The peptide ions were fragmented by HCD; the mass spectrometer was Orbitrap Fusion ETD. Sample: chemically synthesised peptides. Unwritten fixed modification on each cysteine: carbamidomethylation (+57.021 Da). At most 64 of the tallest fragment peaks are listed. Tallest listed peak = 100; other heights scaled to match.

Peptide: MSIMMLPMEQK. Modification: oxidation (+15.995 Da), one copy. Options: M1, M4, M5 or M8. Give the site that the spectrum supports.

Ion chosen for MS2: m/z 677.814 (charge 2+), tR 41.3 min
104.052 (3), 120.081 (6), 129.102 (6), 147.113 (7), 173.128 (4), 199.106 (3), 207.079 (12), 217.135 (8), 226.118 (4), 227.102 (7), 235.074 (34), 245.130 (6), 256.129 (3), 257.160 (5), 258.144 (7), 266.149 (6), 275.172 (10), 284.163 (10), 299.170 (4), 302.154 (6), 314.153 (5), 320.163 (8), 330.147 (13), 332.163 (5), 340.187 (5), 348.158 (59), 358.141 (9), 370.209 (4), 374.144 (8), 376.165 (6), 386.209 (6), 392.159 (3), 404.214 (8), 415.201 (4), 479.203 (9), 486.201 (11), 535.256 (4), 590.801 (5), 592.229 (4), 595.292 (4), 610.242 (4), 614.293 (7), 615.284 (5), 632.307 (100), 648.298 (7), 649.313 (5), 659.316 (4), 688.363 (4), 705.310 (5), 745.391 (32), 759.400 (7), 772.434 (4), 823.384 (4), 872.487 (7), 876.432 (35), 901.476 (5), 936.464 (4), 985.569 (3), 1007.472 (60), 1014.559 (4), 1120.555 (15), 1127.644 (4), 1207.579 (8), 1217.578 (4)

M(ox)SIMMLPMEQK, modified at M1. Checked against b2 at 235.074, b3 at 348.158 and y8 at 1007.472: M1 fits, no fit for M4. The ions b3 at 348.158, y7 at 876.432 and y8 at 1007.472 fit M1 and not M5. When tested against b3 at 348.158, y5 at 632.307 and y8 at 1007.472, the placement at M1 holds and the placement at M8 does not.

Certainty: 99%
Labelled peaks: y1 (147.113) | y2 (275.172) | y3 (404.214) | y4 (535.256) | y5 (632.307) | y6 (745.391) | y7 (876.432) | y8 (1007.472) | y9 (1120.555) | y10 (1207.579) | b2 (235.074) | b3 (348.158) | b4 (479.203) | b5 (610.242) | y1-18 (129.102) | y2-18 (257.160) | y2-17 (258.144) | y3-18 (386.209) | y5-18 (614.293) | y5-17 (615.284) | y10-18^2 (595.292) | b3-64 (284.163) | b3-18 (330.147) | b4-64 (415.201) | b5-18 (592.229) | b6-64 (659.316) | b6-18 (705.310) | a2 (207.079) | a3 (320.163) | internal IM-28 (217.135) | internal IM (245.130) | internal SIM-18 (314.153) | internal SIM (332.163) | internal PME (358.141) | internal PMEQ (486.201) | immonium M (104.052)